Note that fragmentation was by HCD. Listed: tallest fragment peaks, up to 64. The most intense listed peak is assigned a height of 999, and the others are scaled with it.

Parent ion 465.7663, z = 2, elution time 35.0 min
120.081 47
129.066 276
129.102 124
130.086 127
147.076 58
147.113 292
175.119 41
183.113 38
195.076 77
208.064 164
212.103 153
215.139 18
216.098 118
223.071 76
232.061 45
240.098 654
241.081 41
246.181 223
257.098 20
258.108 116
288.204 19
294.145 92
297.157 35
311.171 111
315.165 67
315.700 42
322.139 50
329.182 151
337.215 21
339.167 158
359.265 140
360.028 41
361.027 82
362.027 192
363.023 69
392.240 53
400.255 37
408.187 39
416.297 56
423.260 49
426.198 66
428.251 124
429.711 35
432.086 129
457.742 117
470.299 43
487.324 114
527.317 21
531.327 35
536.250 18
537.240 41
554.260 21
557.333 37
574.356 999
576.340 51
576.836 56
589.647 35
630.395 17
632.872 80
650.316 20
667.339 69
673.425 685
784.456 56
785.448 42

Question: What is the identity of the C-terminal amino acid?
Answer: Lysine [K].

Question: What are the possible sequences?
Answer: EQVSQLVK, firm, 99%

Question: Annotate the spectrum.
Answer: 147.113 = y1, 246.181 = y2, 359.265 = y3, 487.324 = y4, 574.356 = y5, 673.425 = y6, 337.215 = y6(2+), 258.108 = b2, 129.102 = y1-H2O, 130.086 = y1-NH3, 470.299 = y4-NH3, 557.333 = y5-NH3, 784.456 = y7-NH3, 392.240 = y7-H2O(2+), 240.098 = b2-H2O, 241.081 = b2-NH3, 339.167 = b3-H2O, 426.198 = b4-H2O, 554.260 = b5-H2O, 667.339 = b6-H2O, 329.182 = a3, 216.098 = internal-SQ, 297.157 = internal-QVS-H2O, 315.165 = internal-QVS, 428.251 = internal-VSQL

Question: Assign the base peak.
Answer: The peak at m/z 574.356 belongs to y5, i.e. the last 5 residues (SQLVK), charge 1+.